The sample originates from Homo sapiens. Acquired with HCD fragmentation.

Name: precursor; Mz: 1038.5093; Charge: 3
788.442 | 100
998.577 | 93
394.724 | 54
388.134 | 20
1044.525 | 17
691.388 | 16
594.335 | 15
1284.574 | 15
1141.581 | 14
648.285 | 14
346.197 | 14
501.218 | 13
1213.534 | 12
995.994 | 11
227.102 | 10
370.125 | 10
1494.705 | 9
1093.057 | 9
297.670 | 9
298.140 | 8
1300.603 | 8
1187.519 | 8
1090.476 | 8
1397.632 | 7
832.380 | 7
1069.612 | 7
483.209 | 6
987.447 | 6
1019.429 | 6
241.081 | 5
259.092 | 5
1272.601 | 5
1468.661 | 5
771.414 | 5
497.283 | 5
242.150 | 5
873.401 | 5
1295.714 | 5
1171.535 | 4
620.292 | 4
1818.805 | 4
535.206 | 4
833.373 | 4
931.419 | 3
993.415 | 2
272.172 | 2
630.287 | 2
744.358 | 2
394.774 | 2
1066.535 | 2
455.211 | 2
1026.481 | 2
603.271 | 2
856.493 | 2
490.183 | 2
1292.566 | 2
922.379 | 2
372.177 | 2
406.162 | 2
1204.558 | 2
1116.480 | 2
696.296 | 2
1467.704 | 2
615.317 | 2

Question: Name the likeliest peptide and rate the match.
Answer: EEEIFPSPPPPPEEEGGPEAPIPPPPQPR
Match confidence: firm
Other candidates: none found

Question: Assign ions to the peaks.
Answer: 788.44 -> y7 | 998.58 -> y9 | 394.72 -> y7^2+ | 388.13 -> b3 | 1044.53 -> y20^2+ | 691.39 -> y6 | 594.34 -> y5 | 1141.58 -> y22^2+ | 648.29 -> b5 | 346.20 -> y6^2+ | 501.22 -> b4 | 995.99 -> y19^2+ | 227.10 -> int. PE | 370.13 -> b3-H2O | 1093.06 -> y21^2+ | 297.67 -> y5^2+ | 298.14 -> int. PEA | 832.38 -> b7 | 1069.61 -> y10 | 483.21 -> b4-H2O | 241.08 -> b2-H2O | 259.09 -> b2 | 771.41 -> y7-NH3 | 497.28 -> y4 | 1295.71 -> y12 | 620.29 -> a5 | 1818.81 -> b17 | 272.17 -> y2 | 1026.48 -> b9 | 372.18 -> int. EEI | 615.32 -> int. PPPPPE

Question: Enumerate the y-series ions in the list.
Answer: y2, y4, y5, y6, y7, y9, y10, y12, y19, y20, y21 and y22.

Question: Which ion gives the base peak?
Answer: m/z 788.442 corresponds to y7, i.e. the last 7 residues (PPPPQPR), charge 1+.